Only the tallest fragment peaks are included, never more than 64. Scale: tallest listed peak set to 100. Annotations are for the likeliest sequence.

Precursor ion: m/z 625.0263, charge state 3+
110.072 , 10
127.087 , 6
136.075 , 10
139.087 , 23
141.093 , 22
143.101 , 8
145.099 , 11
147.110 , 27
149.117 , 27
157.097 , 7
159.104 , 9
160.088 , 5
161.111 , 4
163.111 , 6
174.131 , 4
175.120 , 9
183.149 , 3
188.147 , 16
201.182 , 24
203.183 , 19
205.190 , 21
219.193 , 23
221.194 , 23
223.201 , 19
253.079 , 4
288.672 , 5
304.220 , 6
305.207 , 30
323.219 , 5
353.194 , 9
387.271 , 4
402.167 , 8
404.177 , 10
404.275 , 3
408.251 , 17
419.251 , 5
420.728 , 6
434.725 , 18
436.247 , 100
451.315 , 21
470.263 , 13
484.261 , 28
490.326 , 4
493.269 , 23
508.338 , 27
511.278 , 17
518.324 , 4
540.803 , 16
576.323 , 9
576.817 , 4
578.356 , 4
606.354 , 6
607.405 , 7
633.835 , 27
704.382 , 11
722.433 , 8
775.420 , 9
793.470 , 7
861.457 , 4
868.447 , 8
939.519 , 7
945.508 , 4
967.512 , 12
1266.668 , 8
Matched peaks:
y1 +K(itraq8) 451.32
y2 +G 508.34
y3 +V 607.41
y4 +D 722.43
y5 +A 793.47
b2++ +(itraq8)-RD 288.67
b3++ +E 353.19
b4 +Y 868.45
b4++ 434.73
b5 +V 967.51
b5++ 484.26
b6++ +L 540.80
b7++ +A 576.32
b8 +D 1266.67
b8++ 633.84
y2-H2O 490.33
a5 939.52
Imm-Y 136.08
Rank 1: (itraq8)-RDEYVLADVGK(itraq8)
Confidence in the match: 99%
Calculated monoisotopic mass: 1872.0566 Da
Matched intensity: 27%
Bonds covered: 9 of 10
Observed mass: 1872.057 Da
Order taken from the database: R1-D2

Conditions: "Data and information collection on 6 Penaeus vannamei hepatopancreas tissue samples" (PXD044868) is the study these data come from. Species of origin: Penaeus vannamei. Sample conditions: material: hepatopancreas; treatment: white spot syndrome virus infection; time: 12 h post infection. Digestion protease: trypsin. Which instrument? Q Exactive HF.